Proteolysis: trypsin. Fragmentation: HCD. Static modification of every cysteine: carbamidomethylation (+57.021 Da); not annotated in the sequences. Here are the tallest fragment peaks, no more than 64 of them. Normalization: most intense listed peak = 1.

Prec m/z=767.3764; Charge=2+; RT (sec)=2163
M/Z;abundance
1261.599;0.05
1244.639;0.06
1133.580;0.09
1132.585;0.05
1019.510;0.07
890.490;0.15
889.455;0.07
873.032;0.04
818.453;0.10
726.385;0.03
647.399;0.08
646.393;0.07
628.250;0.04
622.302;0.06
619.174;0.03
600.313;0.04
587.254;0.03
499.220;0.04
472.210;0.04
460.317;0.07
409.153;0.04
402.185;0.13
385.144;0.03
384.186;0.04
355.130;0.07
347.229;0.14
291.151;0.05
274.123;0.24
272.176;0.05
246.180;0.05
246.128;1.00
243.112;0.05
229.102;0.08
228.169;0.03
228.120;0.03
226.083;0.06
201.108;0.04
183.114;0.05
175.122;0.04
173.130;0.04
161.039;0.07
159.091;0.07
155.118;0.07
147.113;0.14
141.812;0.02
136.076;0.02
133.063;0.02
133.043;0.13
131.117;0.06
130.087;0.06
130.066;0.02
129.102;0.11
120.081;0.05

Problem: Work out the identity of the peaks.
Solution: y1 147.113; y2 246.180; y3 347.229; y4 460.317; y5 646.393; y7 818.453; y10 1132.585; b2 274.123; b3 402.185; y1-H2O 129.102; y1-NH3 130.087; y11-NH3^2 622.302; b5-NH3 628.250; a1 133.043; a2 246.128; int. QN 243.112; imm. W 159.091

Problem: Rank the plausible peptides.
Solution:
  CIQNEAGDWLTVK | 0.99

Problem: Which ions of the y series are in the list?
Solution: y1, y2, y3, y4, y5, y7 and y10.